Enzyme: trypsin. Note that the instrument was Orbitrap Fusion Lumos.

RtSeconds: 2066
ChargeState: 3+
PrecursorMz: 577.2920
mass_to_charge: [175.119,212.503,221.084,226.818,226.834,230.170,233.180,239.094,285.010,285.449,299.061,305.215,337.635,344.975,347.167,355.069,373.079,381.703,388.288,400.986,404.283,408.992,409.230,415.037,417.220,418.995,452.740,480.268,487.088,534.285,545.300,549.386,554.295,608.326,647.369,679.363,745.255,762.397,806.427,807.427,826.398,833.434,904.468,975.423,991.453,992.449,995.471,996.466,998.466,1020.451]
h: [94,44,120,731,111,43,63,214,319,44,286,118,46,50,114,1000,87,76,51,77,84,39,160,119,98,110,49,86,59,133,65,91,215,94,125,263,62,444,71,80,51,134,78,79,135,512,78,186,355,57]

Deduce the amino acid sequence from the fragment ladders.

Precursor m/z 577.2920 at 3+ works out to 1728.854 Da neutral mass.

y series | from C-terminus | start H2O + H+ (19.018):
y1 175.119: +156.101 = R
y3 409.230: +234.111 = a gap consistent with A + Y, or F + S, or H + P
y4 480.268: +71.038 = A
y5 608.326: +128.058 = Q
y6 679.363: +71.037 = A
y7 826.398: +147.035 = M(+15.99)
Difference between MH+ and the last y ion: 903.46 = a gap (residues unknown)

Series: b; read from: N-terminus; start: a proton (1.007):
b1 404.283: +403.276 = V with the terminal +304.21
b? 647.369: +243.086 = a gap consistent with D + Q, or E + N, or G + W
b? 762.397: +115.028 = D
b? 833.434: +71.037 = A
b? 904.468: +71.034 = A

Together the steps give (+304.21)-V(243.086 Da)DAAM(+15.99)AQA(234.111 Da)R, with each open stretch written as its mass.

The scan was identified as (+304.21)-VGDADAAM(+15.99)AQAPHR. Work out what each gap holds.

243.086 = GDA (calculated 243.086)
234.111 = PH (calculated 234.112)
Total: 1728.854 Da calculated, 1728.854 Da from the precursor.

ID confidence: secure
Matched peaks: {"y1": 175.119, "tag ion": 305.215, "b1": 404.283, "y3": 409.230, "y4": 480.268, "y5": 608.326, "b4": 647.369, "y6": 679.363, "b5": 762.397, "y7": 826.398, "b6": 833.434, "b7": 904.468}